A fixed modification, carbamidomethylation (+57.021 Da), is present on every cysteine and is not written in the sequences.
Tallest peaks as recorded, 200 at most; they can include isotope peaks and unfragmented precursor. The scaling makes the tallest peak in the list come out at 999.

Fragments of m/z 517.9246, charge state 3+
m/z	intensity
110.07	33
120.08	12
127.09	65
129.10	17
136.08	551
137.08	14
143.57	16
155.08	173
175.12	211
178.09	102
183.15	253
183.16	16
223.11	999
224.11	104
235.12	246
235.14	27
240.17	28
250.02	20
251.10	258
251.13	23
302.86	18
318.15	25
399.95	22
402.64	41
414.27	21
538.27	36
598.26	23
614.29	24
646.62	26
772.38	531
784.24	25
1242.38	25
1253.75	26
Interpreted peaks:
y1 +R: 175.12
y4 +TFD: 538.27
y6 +PH: 772.38
b2 +SY: 251.10
a2: 223.11
int. GP-CO: 127.09
int. GP: 155.08
int. PH: 235.12
int. YGP: 318.15
int. PHTFD: 598.26
imm H: 110.07
imm F: 120.08
imm Y: 136.08
imm Y iso1: 137.08
a2 iso1: 224.11
Best hit: SYVYGPIPHTFDR, probability 0.90
Elemental formula: C73H102N18O20 | Monoisotopic mass: 1550.7518 Da | Precursor error: +0.1 ppm | Backbone bonds with an ion: 4 of 12 | From protein: Cytochrome c oxidase subunit 4 isoform 1, mitochondrial (Cox4i1, P19783) | Residues: 123-135 | Protein's organism: Mus musculus | Precursor neutral mass: 1550.752 Da

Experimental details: The sample was taken from Mus musculus. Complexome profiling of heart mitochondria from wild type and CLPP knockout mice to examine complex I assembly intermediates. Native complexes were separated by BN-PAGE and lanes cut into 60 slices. The sample: material: heart mitochondria; extract: digitonin, BN-PAGE gel slices. Proteins were digested with trypsin. Spectra from Q Exactive. Charge deconvolution was applied to those fragments whose charge was readable.